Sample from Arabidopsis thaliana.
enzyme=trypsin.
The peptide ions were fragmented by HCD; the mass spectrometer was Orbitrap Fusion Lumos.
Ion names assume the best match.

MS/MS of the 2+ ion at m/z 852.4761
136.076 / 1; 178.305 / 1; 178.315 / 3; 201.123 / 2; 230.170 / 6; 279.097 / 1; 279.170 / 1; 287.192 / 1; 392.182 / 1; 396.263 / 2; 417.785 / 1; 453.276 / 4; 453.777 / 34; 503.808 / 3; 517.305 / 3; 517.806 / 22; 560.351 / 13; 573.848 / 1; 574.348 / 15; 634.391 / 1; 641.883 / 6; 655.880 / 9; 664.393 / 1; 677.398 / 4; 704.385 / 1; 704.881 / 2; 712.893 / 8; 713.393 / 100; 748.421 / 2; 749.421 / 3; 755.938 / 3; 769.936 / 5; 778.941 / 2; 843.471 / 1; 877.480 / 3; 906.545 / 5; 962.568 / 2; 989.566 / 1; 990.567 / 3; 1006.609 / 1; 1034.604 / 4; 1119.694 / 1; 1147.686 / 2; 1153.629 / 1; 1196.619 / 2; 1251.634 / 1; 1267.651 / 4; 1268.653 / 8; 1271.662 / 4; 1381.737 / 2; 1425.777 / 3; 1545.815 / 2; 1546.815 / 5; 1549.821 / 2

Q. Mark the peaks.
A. y2 = 279.170; b1 = 287.192; b4 = 906.545; b5 = 1034.604; b5^2 = 517.806; b6 = 1147.686; b6^2 = 574.348; b7^2 = 655.880; b8 = 1425.777; b8^2 = 713.393; b9^2 = 769.936; b8-18^2 = 704.385; b8-17^2 = 704.881; a5 = 1006.609; a6 = 1119.694; precursor-18^2 = 843.471; internal YD = 279.097; internal IYD = 392.182; internal FK[TMT6plex]DQ = 748.421; immonium Y = 136.076; intact tag = 230.170

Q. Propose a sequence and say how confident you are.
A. [TMT6plex]-GFK[TMT6plex]DQIYDIF
Confidence: 0.99